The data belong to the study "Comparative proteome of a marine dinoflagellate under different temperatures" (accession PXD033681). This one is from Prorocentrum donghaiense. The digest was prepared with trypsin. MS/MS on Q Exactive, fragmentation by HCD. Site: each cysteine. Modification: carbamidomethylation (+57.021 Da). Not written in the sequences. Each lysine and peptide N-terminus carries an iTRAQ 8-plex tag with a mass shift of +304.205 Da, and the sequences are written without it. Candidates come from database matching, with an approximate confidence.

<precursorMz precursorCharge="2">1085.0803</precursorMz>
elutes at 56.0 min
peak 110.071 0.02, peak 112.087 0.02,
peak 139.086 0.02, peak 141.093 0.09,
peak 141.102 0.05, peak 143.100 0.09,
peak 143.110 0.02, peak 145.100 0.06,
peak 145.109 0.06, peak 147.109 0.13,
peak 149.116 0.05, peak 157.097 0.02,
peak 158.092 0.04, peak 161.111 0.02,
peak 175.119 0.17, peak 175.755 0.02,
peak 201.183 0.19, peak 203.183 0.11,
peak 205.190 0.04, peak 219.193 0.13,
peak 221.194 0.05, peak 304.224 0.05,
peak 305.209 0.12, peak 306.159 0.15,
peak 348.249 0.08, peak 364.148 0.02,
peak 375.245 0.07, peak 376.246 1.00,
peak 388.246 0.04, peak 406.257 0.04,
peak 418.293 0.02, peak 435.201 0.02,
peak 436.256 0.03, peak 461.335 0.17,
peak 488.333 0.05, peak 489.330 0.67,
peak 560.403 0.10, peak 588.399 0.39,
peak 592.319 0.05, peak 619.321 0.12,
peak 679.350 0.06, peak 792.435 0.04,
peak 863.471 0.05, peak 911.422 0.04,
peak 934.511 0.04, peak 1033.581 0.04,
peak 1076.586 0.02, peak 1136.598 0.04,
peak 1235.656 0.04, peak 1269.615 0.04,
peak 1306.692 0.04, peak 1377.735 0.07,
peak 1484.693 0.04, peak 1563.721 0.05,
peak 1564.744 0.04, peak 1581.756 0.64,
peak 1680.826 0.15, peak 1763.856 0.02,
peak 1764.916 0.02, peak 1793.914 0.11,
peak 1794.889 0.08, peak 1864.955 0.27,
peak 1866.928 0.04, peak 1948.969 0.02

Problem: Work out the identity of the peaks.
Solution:
mz,ion
175.119,y1
306.159,y2
435.201,y3
619.321,y5
911.422,y7
1269.615,y11
1484.693,y14
1581.756,y15
1680.826,y16
1793.914,y17
376.246,b1
489.330,b2
588.399,b3
158.092,y1-NH3
1563.721,y15-H2O
1564.744,y15-NH3
348.249,a1
461.335,a2
560.403,a3
364.148,int YEA
112.087,Imm-R-NH3

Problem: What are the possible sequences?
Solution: AIVPSGASTGIYEALEMR
Conf.: 99%

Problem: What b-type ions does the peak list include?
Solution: b1, b2 and b3.

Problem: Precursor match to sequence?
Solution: The error is +0.3 ppm, given a calculated m/z of 1085.0800.

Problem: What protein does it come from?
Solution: phosphopyruvate hydratase (PCOR1329_LOCUS51639, A0ABN9UTW9, Prorocentrum cordatum), residues 588 to 605.

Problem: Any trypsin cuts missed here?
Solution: Count: 0.